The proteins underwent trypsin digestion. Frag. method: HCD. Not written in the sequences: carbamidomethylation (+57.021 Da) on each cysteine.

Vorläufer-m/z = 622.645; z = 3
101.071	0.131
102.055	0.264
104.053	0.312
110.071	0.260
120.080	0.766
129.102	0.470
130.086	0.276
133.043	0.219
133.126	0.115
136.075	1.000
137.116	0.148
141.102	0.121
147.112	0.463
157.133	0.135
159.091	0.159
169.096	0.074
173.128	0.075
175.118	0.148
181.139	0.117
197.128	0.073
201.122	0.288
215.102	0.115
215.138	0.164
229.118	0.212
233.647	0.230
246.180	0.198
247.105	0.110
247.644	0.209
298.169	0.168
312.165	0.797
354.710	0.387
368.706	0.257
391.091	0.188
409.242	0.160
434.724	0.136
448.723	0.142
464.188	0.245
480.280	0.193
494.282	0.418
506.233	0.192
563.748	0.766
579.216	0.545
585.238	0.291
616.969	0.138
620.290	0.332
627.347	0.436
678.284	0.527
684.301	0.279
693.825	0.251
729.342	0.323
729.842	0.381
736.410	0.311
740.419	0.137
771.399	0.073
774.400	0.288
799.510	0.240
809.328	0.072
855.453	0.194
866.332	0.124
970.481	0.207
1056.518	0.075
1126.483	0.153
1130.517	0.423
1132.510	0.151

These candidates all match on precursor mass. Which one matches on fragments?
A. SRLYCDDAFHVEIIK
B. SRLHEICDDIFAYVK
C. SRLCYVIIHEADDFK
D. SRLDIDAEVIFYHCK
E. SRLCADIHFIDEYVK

SRLHEICDDIFAYVK, listed as B. Totals of matched b and y ions: 1 for A, 20 for B, 1 for C, 2 for D and 4 for E.

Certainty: very strong, 99%
Explained peaks:
immonium Y 136.075
b5++ 312.165
immonium F 120.080
b9++ 563.748
y1-H2O+ 129.102
y1+ 147.112
y5+ 627.347
y9+ 1130.517
b4+ 494.282
b12++ isotope 729.842
b10++ 620.290
b12++ 729.342
b6+ 736.410
y1-NH3+ 130.086
immonium E 102.055
immonium H 110.071
b6++ 368.706
b11++ 693.825
immonium C(cam) 133.043
b4++ 247.644
y8+ 970.481
y2+ 246.180
y7+ 855.453
y4+ 480.280
b8++ 506.233
int. CDD 391.091
y3+ 409.242
b9+ 1126.483
b7++ 448.723
parent-NH3+++ 616.969
Probable co-eluting peptide: EVLQSLVDDGMVDCER (3+, m/z 622.28): y1+ 175.118, b2+ 229.118, y3+ 464.188, y4+ 579.216, y5+ 678.284, y6+ 809.328, b10+ 1056.518